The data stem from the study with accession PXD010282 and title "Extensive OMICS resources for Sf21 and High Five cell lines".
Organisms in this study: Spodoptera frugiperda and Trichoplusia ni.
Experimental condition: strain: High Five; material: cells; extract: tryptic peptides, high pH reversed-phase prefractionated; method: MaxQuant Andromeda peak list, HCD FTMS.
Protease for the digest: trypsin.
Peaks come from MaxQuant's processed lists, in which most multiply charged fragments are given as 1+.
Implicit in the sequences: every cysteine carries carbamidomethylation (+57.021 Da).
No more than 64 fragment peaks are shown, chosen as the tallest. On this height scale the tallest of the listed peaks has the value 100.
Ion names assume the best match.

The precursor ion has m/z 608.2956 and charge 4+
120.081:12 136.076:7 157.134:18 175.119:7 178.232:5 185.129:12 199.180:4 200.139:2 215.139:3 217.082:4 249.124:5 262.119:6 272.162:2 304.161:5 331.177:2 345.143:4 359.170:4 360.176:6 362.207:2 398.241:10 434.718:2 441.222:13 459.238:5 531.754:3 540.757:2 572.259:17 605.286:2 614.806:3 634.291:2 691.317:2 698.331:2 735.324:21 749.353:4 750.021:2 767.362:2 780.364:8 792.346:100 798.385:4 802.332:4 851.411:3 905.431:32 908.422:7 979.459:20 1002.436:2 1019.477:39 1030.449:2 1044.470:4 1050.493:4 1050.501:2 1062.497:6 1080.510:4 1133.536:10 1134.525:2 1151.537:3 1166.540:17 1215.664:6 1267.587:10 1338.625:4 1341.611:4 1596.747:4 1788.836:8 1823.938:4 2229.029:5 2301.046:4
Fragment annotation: 175.119 -> y1; 304.161 -> y2; 441.222 -> y3; 572.259 -> y4; 735.324 -> y5; 792.346 -> y6; 905.431 -> y7; 1019.477 -> y8; 1166.540 -> y9; 1267.587 -> y10; 634.291 -> y10++; 1338.625 -> y11; 1788.836 -> y15; 749.353 -> y19+++; 185.129 -> b2; 272.162 -> b3; 2229.029 -> y19-NH3; 157.134 -> a2; 217.082 -> int SE; 249.124 -> int TF; 262.119 -> int FN; 345.143 -> int SEQ; 120.081 -> F immonium; 136.076 -> Y immonium
Likeliest peptide: IASEQLHNAQATFNLGYMHER
Confidence: firm, 99%
Mass error: -0.5 ppm
Intensity explained: 68%
Precursor neutral mass: 2429.153 Da
Residues the ladder does not order: I1-A2, E4-L6, H7-Q10